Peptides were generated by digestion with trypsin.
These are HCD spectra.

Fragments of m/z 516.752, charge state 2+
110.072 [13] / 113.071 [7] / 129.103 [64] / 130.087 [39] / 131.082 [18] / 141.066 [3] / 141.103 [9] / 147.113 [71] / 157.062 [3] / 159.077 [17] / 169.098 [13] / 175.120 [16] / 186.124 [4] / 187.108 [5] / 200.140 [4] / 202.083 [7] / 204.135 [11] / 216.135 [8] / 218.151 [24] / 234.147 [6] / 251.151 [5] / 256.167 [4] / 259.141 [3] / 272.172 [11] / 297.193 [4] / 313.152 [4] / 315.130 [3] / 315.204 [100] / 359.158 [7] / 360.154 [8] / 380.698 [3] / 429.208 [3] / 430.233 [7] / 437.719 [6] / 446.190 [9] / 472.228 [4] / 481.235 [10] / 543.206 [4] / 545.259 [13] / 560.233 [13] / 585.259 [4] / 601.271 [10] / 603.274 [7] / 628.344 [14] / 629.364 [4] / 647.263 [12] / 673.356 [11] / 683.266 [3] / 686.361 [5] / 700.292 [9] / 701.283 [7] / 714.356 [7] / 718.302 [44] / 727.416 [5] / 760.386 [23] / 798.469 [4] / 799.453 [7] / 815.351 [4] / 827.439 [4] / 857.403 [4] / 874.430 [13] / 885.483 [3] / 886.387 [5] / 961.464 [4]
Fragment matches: 129.103 -> y1-H2O | 130.087 -> y1-NH3 | 131.082 -> a2 | 141.066 -> b2-H2O | 141.103 -> internal PA-CO | 147.113 -> y1 | 159.077 -> b2 | 169.098 -> internal PA | 200.140 -> y2-H2O | 202.083 -> internal SN | 216.135 -> internal SK | 218.151 -> y2 | 297.193 -> y3-H2O | 315.204 -> y3 | 359.158 -> internal KDD | 360.154 -> b4 | 380.698 -> y7^2+ | 429.208 -> y8-NH3^2+ | 430.233 -> y4 | 437.719 -> y8^2+ | 446.190 -> internal SKDD | 472.228 -> y9-H2O^2+ | 481.235 -> y9^2+ | 545.259 -> y5 | 603.274 -> b6 | 673.356 -> y6 | 700.292 -> b7-H2O | 701.283 -> b7-NH3 | 718.302 -> b7 | 760.386 -> y7 | 815.351 -> b8 | 857.403 -> y8-NH3 | 874.430 -> y8 | 886.387 -> b9 | 961.464 -> y9
Peptide call: ASNSKDDPAK
Posterior probability: 0.99
Modified residues: none; Elemental formula: C41H69N13O18; Share of listed intensity explained: 75%; Bonds covered: 9 of 9; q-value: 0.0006; Measured neutral mass: 1031.489 Da; Peptide ends: one end was not made by the enzyme